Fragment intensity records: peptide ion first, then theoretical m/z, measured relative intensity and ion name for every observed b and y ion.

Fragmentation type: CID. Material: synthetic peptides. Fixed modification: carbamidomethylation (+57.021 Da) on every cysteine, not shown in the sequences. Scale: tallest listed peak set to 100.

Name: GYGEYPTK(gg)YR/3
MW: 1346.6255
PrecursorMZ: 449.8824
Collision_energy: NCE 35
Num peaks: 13
175.119 1 y1
221.092 14 b2
278.114 1 b3
338.182 4 y2
389.714 8 y5++
407.156 3 b4
471.246 17 y6++
505.733 2 b8++
535.767 4 y7++
564.278 100 y8++
570.219 2 b5
580.320 2 y3
778.421 4 y5

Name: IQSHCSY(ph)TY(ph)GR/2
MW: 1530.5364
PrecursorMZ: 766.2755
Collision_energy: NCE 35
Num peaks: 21
232.140 1 y2
242.150 2 b2
329.182 1 b3
466.241 11 b4
475.170 3 y3
533.659 2 y7++
576.218 9 y4
602.188 40 y8++
626.271 12 b5
645.704 100 y9++
650.709 2 b9++
713.304 11 b6
819.247 10 y5
906.279 30 y6
956.333 4 b7
1057.381 3 b8
1066.310 13 y7
1203.369 9 y8
1290.401 19 y9
1300.411 3 b9
1357.432 2 b10

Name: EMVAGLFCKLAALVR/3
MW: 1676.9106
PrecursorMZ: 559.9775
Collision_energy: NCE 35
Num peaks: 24
175.119 3 y1
261.090 5 b2
265.176 4 y5++
274.187 17 y2
360.159 3 b3
385.766 7 y7++
387.271 37 y3
431.196 3 b4
458.309 100 y4
465.781 8 y8++
488.217 2 b5
529.346 77 y5
539.315 32 y9++
575.293 4 b10++
595.858 11 y10++
610.812 10 b11++
624.368 65 y11++
642.430 6 y6
646.331 2 b12++
659.887 61 y12++
702.873 3 b13++
709.421 36 y13++
748.370 1 b7
908.400 2 b8

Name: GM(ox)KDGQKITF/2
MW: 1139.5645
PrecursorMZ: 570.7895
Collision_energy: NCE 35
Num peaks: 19
166.086 3 y1
205.064 5 b2
267.134 36 y2
333.159 3 b3
380.218 3 y3
381.184 3 b7++
437.726 25 b8++
448.186 13 b4
468.761 21 y8++
488.250 100 b9++
508.313 10 y4
542.279 7 y9++
633.266 10 b6
693.393 11 y6
761.361 13 b7
808.420 16 y7
874.445 31 b8
936.515 10 y8
975.493 3 b9

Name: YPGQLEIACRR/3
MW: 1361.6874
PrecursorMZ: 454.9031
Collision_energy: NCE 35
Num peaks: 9
261.123 5 b2
338.190 9 y5++
402.711 2 y6++
446.203 1 b4
459.253 1 y7++
523.282 7 y8++
551.793 92 y9++
600.319 100 y10++
688.330 1 b6

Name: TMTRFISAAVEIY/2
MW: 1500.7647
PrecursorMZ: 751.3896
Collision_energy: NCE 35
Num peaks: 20
295.165 9 y2
424.208 8 y3
490.244 6 b4
523.276 12 y4
539.789 10 b10++
594.313 8 y5
604.311 100 b11++
635.346 2 y11++
637.313 10 b5
660.853 70 b12++
665.350 4 y6
700.866 1 y12++
837.429 8 b7
865.467 4 y8
908.466 20 b8
979.503 29 b9
1078.571 45 b10
1207.614 44 b11
1269.684 1 y11
1320.698 2 b12

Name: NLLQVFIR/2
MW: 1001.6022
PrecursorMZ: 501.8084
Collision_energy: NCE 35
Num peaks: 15
175.119 6 y1
228.134 33 b2
288.203 10 y2
331.703 2 y5++
341.218 43 b3
388.245 9 y6++
435.271 26 y3
444.787 4 y7++
469.277 10 b4
534.340 23 y4
568.345 15 b5
662.398 62 y5
715.414 6 b6
775.482 100 y6
828.498 9 b7

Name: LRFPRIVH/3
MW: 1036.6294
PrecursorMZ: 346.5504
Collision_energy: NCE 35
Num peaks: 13
135.600 3 b2++
156.077 48 y1
255.145 3 y2
270.192 5 b2
311.195 3 y5++
335.711 40 b5++
368.229 3 y3
384.729 16 y6++
392.253 38 b6++
417.261 4 b3
441.787 100 b7++
462.780 2 y7++
621.383 2 y5

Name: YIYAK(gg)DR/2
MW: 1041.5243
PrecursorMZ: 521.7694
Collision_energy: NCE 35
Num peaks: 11
175.119 2 y1
277.155 26 b2
290.146 5 y2
383.696 25 y5++
440.218 10 b3
511.255 4 b4
532.284 12 y3
603.321 17 y4
753.393 4 b5
766.384 100 y5
868.420 2 b6

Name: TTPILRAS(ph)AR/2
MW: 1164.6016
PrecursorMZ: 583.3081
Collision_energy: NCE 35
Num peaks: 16
175.119 2 y1
203.103 1 b2
246.156 10 y2
413.154 5 y3
433.734 53 y7++
482.260 100 y8++
484.192 4 y4
526.324 11 b5
532.784 1 y9++
640.293 5 y5
682.425 4 b6
753.462 7 b7
866.461 1 y7
920.460 1 b8
963.514 7 y8
991.497 1 b9

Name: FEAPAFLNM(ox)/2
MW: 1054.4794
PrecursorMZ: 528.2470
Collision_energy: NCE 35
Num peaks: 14
166.053 6 y1
277.118 11 b2
280.096 20 y2
348.155 22 b3
393.180 88 y3
445.208 2 b4
516.245 14 b5
540.249 11 y4
611.286 1 y5
663.314 100 b6
708.339 34 y6
776.398 32 b7
779.376 3 y7
890.441 6 b8

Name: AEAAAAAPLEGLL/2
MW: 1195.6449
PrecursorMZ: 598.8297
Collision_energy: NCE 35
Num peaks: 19
201.087 1 b2
272.124 3 b3
302.207 3 y3
343.161 5 b4
414.198 11 b5
431.250 3 y4
485.235 72 b6
544.334 1 y5
556.273 82 b7
641.387 100 y6
653.325 2 b8
712.424 81 y7
766.409 5 b9
783.461 17 y8
854.498 8 y9
895.452 5 b10
925.535 3 y10
952.473 12 b11
1065.557 12 b12